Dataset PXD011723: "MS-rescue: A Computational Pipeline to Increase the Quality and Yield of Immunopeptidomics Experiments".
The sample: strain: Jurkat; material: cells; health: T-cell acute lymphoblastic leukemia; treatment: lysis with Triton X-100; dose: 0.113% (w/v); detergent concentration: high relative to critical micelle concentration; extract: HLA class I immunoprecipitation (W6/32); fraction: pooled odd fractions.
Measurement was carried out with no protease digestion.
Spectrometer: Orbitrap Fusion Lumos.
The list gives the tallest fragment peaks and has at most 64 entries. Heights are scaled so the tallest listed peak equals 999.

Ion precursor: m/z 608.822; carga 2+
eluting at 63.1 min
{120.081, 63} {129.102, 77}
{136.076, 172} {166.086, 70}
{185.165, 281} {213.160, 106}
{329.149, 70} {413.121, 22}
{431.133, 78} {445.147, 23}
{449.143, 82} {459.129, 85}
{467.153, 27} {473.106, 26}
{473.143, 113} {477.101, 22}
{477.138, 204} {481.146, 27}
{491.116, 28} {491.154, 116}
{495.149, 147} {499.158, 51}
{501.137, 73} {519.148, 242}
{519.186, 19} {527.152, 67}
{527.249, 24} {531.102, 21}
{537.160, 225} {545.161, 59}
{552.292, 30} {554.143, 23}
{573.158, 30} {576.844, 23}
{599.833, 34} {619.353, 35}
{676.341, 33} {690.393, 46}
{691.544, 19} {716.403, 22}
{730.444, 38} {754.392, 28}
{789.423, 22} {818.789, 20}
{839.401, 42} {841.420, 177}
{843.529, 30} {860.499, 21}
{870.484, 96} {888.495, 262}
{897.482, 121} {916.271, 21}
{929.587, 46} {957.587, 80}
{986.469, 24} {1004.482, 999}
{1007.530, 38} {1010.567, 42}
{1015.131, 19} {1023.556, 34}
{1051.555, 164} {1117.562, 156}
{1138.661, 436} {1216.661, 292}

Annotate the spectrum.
[(166.09, "y1"), (329.15, "y2"), (527.25, "y4"), (754.39, "y6"), (841.42, "y7"), (1004.48, "y8"), (1117.56, "y9"), (213.16, "b2"), (619.35, "b5"), (690.39, "b6"), (888.50, "b8"), (1051.56, "b9"), (986.47, "y8-H2O"), (870.48, "b8-H2O"), (185.17, "a2"), (860.50, "a8"), (1023.56, "a9"), (120.08, "F immonium"), (136.08, "Y immonium")]

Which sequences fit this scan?
VLYSRAPTYF
P(correct): 0.99

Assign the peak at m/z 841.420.
The peak at m/z 841.420 is the ion y7, which here means the last 7 residues (SRAPTYF), charge 1+.